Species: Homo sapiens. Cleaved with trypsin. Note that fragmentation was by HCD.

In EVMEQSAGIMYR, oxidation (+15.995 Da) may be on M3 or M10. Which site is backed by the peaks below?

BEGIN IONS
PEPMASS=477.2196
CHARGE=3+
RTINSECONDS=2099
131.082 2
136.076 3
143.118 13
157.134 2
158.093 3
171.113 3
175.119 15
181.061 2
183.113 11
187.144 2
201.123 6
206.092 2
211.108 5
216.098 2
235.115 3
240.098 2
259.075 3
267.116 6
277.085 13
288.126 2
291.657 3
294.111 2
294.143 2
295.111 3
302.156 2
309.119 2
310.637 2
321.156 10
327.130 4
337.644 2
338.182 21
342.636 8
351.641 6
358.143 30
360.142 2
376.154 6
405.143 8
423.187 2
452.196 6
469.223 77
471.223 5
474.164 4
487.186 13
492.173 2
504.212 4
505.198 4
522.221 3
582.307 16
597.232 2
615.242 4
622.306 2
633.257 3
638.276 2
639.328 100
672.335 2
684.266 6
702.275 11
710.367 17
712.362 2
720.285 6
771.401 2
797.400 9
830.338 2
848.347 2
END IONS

On the basis of y3 at 469.223, y5 at 639.328 and y6 at 710.367, the site that fits is M3, not M10. Assigned site M3: EVM[Oxidation]EQSAGIMYR.

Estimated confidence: 0.99
Interpreted peaks: 639.328 [y5] | 469.223 [y3] | 358.143 [b3-H2O] | 338.182 [y2] | 710.367 [y6] | 582.307 [y4] | 175.119 [y1] | 143.118 [int. GI-CO] | 487.186 [b4-H2O] | 277.085 [int. M[Oxidation]E] | 702.275 [b6-H2O] | 321.156 [y2-NH3] | 797.400 [y7] | 405.143 [int. M[Oxidation]EQ] | 376.154 [b3] | 720.285 [b6] | 452.196 [y3-NH3] | 201.123 [a2] | 267.116 [int. MY-CO] | 211.108 [b2-H2O] | 504.212 [int. VM[Oxidation]EQ] | 505.198 [b4] | 615.242 [b5-H2O] | 171.113 [int. GI] | 136.076 [immonium Y] | 259.075 [int. M[Oxidation]E-H2O] | 158.093 [y1-NH3] | 633.257 [b5] | 295.111 [int. MY] | 291.657 [y4^2] | 235.115 [y3^2] | 216.098 [int. QS] | 492.173 [int. M[Oxidation]EQS] | 848.347 [b8] | 622.306 [y5-NH3] | 830.338 [b8-H2O]